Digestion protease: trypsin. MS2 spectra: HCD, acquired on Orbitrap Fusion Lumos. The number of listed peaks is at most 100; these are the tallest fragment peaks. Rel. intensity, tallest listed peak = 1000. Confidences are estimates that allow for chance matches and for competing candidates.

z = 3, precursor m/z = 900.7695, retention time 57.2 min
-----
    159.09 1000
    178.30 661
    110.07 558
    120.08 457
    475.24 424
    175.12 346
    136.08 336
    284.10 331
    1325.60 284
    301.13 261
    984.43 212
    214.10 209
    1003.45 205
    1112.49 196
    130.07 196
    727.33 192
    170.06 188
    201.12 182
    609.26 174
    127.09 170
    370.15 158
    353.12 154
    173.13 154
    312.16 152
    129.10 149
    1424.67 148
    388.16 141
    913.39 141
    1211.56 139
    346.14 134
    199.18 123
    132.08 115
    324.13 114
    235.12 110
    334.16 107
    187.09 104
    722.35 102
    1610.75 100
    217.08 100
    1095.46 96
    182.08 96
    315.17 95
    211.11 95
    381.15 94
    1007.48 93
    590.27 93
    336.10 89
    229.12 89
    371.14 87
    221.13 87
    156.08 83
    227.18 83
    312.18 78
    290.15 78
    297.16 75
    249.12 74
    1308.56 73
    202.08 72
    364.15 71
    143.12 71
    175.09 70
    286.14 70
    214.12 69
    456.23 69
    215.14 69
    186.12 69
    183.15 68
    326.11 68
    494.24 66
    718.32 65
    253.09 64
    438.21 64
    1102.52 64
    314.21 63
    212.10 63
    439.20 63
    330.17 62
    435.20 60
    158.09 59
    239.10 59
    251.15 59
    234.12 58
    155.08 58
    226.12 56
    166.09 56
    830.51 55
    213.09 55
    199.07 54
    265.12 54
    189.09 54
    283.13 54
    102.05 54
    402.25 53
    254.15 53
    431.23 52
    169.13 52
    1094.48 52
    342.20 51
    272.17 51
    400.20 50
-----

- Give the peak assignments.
  immonium E (102.05), immonium H (110.07), immonium F (120.08), immonium Y (136.08), y1-NH3 (158.09), immonium W (159.09), int SI-CO (173.13), y1 (175.12), int VN-CO (186.12), int DT-CO (189.09), int DT-H2O (199.07), int IL-CO (199.18), int SI (201.12), int NS (202.08), int VN (214.12), int DT (217.08), int TF-CO (221.13), int IL (227.18), int LD (229.12), int TF (249.12), int HD (253.09), b2-NH3 (284.10), int NSI-H2O (297.16), b2 (301.13), int LDT-H2O (312.16), y2 (312.18), int SIL (314.21), int NSI (315.17), int GEH (324.13), int LDT (330.17), int FW (334.16), int LLD (342.20), int DTF-H2O (346.14), int DTF (364.15), b3-H2O (370.15), b3-NH3 (371.14), b3 (388.16), int WVN (400.20), int TFW (435.20), y3 (475.24), y4 (590.27), y5 (727.33), y7 (913.39), y8 (984.43), y9-H2O (1094.48), y9-NH3 (1095.46), y9 (1112.49), y10 (1211.56), y11-NH3 (1308.56), y11 (1325.60), y12 (1424.67), y13 (1610.75)

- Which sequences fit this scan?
  WNSILLDTFWVNVQAGEHDYHR
How sure: 0.99
Close rivals: -